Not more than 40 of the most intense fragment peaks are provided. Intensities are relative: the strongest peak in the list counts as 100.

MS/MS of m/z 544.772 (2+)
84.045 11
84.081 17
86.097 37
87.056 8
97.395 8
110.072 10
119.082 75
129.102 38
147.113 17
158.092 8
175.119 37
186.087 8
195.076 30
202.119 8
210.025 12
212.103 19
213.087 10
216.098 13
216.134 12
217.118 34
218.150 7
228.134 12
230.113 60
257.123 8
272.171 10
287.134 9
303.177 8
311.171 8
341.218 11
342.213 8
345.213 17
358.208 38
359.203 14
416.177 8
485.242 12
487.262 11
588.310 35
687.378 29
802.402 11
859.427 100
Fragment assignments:
* 84.045 = immonium Q-NH3
* 158.092 = y1-NH3+
* 175.119 = y1+
* 186.087 = int. QG
* 202.119 = a2+
* 212.103 = b2-H2O+
* 213.087 = b2-NH3+
* 216.098 = int. QS
* 230.113 = b2+
* 272.171 = y2+
* 287.134 = b3+
* 359.203 = y3+
* 485.242 = y9-H2O++
* 487.262 = y4+
* 588.310 = y5+
* 687.378 = y6+
* 802.402 = y7+
* 859.427 = y8+
Best hit: TQGDVTQSPR
Assignment confidence: 0.99
Modified residues: none
Molecular formula: C43H73N15O18
Calculated monoisotopic mass: 1087.5258 Da
Matched intensity: 49%
Backbone bonds with an ion: 8 of 9
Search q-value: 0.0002
Protein match: Hypoxia up-regulated protein 1 (PLOB_00012839, A0ABN8QYV9)
Position in protein: 291-300
Observed mass: 1087.529 Da

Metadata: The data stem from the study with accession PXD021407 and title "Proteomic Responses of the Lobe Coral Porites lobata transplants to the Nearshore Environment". The sample was obtained from Porites lobata. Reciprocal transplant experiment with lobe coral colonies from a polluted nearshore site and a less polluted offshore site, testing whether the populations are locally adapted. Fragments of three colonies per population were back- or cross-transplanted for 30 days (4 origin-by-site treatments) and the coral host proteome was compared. The sample: material: coral fragment; extract: host S9 post-mitochondrial protein fraction, tryptic digest. Protease: trypsin. Peptides were fragmented with HCD and the spectra were recorded on Q Exactive.